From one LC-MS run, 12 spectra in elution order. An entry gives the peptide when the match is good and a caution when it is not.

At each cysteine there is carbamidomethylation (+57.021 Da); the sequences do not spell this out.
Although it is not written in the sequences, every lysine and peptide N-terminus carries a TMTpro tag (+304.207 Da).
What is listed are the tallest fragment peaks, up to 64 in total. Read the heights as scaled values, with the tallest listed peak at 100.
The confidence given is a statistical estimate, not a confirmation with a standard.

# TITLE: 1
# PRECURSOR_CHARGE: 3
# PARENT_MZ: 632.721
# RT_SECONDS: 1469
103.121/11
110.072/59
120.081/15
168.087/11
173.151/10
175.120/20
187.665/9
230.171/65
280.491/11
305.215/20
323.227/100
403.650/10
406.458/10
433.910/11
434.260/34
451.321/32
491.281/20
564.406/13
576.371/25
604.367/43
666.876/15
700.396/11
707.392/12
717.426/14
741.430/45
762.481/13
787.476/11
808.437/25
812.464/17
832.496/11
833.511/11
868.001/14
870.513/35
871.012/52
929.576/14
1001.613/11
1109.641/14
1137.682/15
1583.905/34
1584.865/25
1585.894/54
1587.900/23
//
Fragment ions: 451.321 y_1, 564.406 y_2, 434.260 b_1, 604.367 b_3, 1001.613 b_6, 666.876 b_9++, 870.513 b_5-H2O, 576.371 a_3, 305.215 tag ion
Match: EVAQRITTELK [more likely than not]

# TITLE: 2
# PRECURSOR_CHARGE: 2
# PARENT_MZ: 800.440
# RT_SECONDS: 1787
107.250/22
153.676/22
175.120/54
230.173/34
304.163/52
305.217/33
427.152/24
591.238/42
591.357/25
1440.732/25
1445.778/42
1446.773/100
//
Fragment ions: -
Match: no peptide assigned

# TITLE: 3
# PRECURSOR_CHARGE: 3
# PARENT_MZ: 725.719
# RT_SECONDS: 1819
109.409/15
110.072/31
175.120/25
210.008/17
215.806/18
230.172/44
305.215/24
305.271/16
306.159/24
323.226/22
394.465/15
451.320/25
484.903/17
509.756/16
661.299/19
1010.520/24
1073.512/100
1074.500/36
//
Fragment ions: -
Match: no reliable match

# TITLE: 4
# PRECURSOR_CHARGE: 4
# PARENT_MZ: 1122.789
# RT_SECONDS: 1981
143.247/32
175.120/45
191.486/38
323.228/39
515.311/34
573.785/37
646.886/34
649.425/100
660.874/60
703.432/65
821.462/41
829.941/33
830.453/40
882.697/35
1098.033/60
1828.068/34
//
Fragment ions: -
Match: unassigned

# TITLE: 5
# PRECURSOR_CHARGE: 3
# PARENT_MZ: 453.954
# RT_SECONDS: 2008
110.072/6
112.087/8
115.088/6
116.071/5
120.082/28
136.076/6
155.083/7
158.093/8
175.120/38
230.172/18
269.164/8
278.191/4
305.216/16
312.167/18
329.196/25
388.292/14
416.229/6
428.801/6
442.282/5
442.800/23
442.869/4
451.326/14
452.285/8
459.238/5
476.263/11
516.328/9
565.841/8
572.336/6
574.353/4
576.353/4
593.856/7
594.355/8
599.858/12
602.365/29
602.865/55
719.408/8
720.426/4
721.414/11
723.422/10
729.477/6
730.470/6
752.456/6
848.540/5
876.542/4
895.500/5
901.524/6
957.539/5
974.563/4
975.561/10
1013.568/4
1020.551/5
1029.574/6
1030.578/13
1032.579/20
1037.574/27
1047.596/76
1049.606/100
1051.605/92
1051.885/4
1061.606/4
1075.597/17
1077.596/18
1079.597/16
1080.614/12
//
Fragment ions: -
Match: not identified

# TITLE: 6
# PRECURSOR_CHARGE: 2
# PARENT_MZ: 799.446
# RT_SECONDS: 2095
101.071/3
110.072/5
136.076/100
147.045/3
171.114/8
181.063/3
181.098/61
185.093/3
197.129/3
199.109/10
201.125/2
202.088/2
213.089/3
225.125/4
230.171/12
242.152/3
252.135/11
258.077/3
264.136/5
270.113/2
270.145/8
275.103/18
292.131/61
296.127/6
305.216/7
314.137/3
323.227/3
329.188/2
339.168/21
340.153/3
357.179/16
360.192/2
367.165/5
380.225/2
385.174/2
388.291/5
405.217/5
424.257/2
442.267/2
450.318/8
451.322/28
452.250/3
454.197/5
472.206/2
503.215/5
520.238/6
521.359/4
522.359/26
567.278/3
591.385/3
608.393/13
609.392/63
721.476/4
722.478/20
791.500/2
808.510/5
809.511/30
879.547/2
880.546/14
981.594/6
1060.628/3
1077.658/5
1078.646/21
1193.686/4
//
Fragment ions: -
Match: no peptide assigned

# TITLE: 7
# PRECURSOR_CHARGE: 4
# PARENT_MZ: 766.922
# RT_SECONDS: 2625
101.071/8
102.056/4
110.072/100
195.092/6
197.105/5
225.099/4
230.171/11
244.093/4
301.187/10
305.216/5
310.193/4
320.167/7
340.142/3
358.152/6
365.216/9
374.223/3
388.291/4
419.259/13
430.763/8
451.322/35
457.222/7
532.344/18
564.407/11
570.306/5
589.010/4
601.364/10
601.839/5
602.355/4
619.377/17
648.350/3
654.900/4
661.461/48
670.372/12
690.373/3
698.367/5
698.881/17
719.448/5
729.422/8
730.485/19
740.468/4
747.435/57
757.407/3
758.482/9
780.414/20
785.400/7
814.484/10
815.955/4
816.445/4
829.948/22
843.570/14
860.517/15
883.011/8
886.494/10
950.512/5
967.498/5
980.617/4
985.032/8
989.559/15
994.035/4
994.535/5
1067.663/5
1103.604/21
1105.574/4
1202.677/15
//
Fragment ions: -
Match: unidentified

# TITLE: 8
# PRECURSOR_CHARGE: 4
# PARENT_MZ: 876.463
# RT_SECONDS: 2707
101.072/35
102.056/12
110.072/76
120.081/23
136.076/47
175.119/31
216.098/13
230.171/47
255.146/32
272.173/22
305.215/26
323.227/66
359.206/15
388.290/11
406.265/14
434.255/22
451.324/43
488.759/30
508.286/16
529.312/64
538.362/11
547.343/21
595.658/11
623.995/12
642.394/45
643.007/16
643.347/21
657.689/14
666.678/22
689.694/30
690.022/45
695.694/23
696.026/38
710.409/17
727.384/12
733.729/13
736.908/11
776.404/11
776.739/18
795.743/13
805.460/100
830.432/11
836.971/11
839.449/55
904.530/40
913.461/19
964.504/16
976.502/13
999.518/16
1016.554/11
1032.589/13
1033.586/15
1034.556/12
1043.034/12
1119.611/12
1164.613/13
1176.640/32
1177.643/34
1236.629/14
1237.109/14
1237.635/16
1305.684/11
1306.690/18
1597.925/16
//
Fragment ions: -
Match: unknown

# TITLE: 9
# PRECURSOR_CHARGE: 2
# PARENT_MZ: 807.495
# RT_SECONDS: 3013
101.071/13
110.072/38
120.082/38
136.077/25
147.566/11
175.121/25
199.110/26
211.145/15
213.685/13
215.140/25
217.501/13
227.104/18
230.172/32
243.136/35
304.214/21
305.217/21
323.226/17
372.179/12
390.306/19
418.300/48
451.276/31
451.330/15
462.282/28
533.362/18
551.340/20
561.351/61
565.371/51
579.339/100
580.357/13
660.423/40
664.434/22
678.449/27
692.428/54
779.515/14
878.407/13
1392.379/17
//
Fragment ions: -
Match: no reliable match

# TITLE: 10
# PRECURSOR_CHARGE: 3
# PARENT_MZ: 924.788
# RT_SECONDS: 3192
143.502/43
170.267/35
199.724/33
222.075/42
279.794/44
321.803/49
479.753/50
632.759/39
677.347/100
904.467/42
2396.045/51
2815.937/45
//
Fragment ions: -
Match: none found

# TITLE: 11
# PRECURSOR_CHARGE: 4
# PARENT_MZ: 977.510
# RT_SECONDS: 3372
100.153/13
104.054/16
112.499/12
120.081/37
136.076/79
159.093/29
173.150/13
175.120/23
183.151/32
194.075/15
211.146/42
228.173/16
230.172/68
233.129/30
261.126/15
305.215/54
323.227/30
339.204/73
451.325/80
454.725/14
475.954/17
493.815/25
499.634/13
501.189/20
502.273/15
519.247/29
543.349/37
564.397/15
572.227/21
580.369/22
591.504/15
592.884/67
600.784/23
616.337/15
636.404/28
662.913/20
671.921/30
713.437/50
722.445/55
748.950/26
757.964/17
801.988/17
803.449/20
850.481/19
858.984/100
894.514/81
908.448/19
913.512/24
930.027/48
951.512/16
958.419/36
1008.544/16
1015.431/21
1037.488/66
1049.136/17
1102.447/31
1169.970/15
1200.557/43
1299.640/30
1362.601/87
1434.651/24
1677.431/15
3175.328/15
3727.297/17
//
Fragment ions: -
Match: unknown

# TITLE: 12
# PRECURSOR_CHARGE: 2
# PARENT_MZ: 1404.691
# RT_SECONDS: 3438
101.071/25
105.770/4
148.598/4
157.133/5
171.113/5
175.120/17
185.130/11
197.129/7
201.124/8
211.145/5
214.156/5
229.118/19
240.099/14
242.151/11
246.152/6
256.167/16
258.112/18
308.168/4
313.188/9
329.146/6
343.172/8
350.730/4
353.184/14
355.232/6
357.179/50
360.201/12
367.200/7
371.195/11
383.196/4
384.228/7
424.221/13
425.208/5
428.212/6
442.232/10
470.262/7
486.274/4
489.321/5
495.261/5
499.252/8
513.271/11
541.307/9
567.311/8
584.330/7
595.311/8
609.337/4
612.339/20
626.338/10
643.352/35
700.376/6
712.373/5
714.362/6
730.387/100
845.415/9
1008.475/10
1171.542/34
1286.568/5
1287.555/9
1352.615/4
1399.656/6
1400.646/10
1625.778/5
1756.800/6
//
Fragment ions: -
Match: no confident match

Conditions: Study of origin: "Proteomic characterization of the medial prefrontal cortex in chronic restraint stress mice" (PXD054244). Sample species: Mus musculus. The proteins had been digested by trypsin. Mass spectrometer used: Orbitrap Fusion Lumos.